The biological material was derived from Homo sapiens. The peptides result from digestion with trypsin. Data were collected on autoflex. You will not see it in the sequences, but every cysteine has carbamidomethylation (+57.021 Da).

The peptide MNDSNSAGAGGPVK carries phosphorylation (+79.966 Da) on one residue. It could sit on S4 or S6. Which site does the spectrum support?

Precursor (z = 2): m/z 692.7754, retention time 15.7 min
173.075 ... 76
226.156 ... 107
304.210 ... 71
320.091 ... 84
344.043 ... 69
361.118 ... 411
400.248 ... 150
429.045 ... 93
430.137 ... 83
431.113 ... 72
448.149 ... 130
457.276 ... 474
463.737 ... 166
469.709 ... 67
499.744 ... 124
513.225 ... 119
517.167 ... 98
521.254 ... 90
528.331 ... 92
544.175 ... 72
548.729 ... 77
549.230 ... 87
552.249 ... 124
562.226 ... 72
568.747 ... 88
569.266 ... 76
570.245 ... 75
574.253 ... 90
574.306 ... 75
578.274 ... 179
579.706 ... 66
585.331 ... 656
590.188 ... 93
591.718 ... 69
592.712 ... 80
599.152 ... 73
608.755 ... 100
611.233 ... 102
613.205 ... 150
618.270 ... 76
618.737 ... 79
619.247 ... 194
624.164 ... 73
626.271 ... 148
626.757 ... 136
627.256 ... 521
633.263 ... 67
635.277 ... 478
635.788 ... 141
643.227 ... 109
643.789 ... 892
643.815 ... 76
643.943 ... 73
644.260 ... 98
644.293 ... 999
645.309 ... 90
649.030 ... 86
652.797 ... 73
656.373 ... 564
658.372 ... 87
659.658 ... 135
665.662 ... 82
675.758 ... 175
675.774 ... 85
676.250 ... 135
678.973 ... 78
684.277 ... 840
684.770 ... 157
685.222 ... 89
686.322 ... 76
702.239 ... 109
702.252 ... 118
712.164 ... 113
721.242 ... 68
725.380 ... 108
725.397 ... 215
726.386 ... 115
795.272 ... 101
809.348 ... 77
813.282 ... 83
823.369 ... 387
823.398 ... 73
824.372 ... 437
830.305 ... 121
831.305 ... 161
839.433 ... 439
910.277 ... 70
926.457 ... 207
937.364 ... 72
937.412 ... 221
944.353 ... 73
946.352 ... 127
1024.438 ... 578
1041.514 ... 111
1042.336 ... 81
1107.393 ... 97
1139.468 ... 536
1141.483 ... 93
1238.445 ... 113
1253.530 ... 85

Agreement with b(4) at 448.149, y(9) at 823.369 and y(10) at 937.412 is found for S6 but not for S4. The residue carrying it is S6: MNDSNS(+79.97)AGAGGPVK.

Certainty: 0.99
Fragment annotation:
b(3): 361.118
y(4): 400.248
b(4)-H2O: 430.137
b(4): 448.149
y(5): 457.276
y(11)-H3PO4^2: 463.737
y(12)-H3PO4^2: 521.254
b(5)-H2O: 544.175
y(12)^2: 570.245
y(13)-H3PO4^2: 578.274
y(7): 585.331
y(13)-NH3^2: 618.737
y(13)^2: 627.256
prec-H3PO4^2: 643.789
y(8): 656.373
prec-NH3^2: 684.277
b(7)-H3PO4: 702.252
b(6)-NH3: 712.164
y(9)-H3PO4: 725.397
y(9): 823.369
b(9)-H3PO4: 830.305
y(10)-H3PO4: 839.433
b(9)-H2O: 910.277
y(11)-H3PO4: 926.457
y(10): 937.412
b(11)-H3PO4: 944.353
y(11): 1024.438
y(12)-H3PO4: 1041.514
b(11): 1042.336
y(12): 1139.468
b(13): 1238.445
y(13): 1253.530